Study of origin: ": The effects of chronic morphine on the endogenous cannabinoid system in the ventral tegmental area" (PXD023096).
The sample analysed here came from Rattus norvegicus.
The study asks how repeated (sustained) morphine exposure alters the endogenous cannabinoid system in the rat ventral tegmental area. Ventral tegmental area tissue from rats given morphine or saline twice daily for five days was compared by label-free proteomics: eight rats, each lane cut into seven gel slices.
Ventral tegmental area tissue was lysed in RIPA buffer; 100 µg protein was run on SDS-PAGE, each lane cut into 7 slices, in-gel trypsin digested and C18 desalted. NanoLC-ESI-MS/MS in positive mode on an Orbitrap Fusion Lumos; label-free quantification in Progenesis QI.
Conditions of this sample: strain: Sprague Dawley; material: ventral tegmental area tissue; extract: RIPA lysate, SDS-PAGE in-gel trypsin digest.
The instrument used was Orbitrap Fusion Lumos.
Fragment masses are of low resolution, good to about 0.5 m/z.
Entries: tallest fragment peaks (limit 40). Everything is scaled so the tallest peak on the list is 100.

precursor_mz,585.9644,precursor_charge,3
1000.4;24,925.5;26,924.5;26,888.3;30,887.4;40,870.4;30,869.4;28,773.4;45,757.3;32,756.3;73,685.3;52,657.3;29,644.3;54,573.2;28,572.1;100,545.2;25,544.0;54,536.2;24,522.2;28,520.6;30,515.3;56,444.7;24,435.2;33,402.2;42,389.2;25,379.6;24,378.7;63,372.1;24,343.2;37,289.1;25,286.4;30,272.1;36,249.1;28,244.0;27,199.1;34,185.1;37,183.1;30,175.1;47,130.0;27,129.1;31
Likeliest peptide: [Gln->pyro-Glu]-QHADHLALNEEIINR
P(correct): 0.99
Modified residues: cyclisation to pyroglutamate on the N-terminus
Chemical formula: C75H118N24O25
Calculated monoisotopic mass: 1754.8700 Da
Mass error: +0.8 ppm
Source protein: Microtubule-actin cross-linking factor 1 (Macf1, D3ZHV2)
Residues: 3534-3548
Taxon: Rattus norvegicus
Measured neutral mass: 1754.871 Da
Order not fixed by the main ion series: Q1-H2, A3-H5
Fragment assignments: 175.1: y_1, 249.1: b_2, 272.1: y_2-NH3, 289.1: y_2, 343.2: b_6 2+, 378.7: b_7 2+, 402.2: y_3, 435.2: b_8 2+ or b_4, 515.3: y_4, 536.2: y_9 2+, 572.1: b_5, 573.2: b_5 13C, 644.3: y_5, 657.3: a_6, 685.3: b_6, 756.3: b_7, 757.3: b_7 13C, 773.4: y_6, 869.4: b_8, 870.4: y_7-NH3, 887.4: y_7, 1000.4: y_8